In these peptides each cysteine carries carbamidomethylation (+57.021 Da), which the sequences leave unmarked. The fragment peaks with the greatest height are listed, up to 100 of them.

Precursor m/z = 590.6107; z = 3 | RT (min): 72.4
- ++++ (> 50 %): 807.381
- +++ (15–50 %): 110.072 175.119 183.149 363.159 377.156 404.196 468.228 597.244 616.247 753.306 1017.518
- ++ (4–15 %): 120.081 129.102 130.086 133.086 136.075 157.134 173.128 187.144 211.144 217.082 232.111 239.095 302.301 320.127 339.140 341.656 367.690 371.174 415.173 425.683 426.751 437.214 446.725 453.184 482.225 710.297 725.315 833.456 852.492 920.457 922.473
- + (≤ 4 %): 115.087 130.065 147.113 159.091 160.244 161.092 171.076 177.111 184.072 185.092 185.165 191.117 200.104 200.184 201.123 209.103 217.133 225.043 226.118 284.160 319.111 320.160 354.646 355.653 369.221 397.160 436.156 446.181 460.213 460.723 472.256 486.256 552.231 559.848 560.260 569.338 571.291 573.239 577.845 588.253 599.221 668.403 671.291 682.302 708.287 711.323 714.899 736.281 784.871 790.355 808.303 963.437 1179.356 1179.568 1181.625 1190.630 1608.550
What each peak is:
immonium H 110.07
immonium F 120.08
immonium Y 136.08
y_1 175.12
internal PL-28 183.15
b_2-18 184.07
internal AH 209.10
internal PL 211.14
b_3 339.14
internal PIC 371.17
b_6(2+) 377.16
y_6(2+) 404.20
internal HNY 415.17
b_7(2+) 425.68
b_4-17 436.16
y_3 437.21
b_4 453.18
b_8(2+) 482.23
internal HNYH 552.23
a_5 588.25
y_4 597.24
b_5-17 599.22
b_5 616.25
a_6 725.32
b_6-17 736.28
b_6 753.31
y_12(2+) 784.87
y_6-17 790.36
y_6 807.38
y_7 920.46
b_8 963.44
y_8 1017.52
Likeliest peptide: [+43.0058]-SAHNYHPLPICFDR [85%]; something unlisted [15%]
Mods: carbamylation on the N-terminus; Elemental formula: C78H112N24O22S; Calculated mass: 1768.8104 Da; Precursor error: -0.1 ppm; Backbone bonds with an ion: 10 of 13; Protein match: Ornithine aminotransferase (A0A0F7SRA4); Residues: 21-34; Species: Phaffia rhodozyma; Neutral mass: 1768.810 Da

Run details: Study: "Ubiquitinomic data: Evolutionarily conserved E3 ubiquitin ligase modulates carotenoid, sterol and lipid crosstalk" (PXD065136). The biological source of the sample is Phaffia rhodozyma. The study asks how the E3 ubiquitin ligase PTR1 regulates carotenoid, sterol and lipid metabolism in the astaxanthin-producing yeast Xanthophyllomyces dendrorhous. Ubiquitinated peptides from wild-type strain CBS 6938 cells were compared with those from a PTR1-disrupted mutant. Experimental condition: strain: CBS 6938; genotype: wild type; material: cells; time: 12 h culture; extract: K-ε-GG ubiquitin remnant peptide enrichment. Peptides were produced with trypsin as the protease. Instrument: Q Exactive HF-X; fragmentation: HCD.